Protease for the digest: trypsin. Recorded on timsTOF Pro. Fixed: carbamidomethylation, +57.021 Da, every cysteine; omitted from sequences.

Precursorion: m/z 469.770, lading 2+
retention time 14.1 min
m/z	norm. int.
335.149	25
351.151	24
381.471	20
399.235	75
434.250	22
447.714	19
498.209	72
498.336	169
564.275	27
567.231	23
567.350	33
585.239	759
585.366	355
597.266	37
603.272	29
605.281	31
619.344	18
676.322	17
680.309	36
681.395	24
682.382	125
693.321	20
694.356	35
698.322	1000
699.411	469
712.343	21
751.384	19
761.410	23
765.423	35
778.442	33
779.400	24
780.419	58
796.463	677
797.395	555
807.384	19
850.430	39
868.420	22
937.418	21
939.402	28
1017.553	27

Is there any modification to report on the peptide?
No, none to report.

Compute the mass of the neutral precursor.
The calculation (m/z − 1.00728) × 2 returns 937.525 Da.

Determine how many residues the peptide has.
The peptide is 9 residues long.

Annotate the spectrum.
434.250 [y8^2], 498.336 [y4], 567.350 [y5-H2O], 585.366 [y5], 681.395 [y6-H2O], 682.382 [y6-NH3], 699.411 [y6], 778.442 [y7-H2O], 796.463 [y7]

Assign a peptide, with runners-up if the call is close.
AAPNSPILR
Reliability: confident, 99%

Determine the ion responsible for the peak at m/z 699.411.
That's y6 at m/z 699.411, in other words the last 6 residues (NSPILR), charge 1+.

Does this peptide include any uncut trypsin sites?
No missed sites.

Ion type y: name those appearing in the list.
y4, y5, y6, y7 and y8.

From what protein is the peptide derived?
peptidyl-tRNA hydrolase (PDIGIT_LOCUS1230, A0A9W4XK92), residues 111 to 119.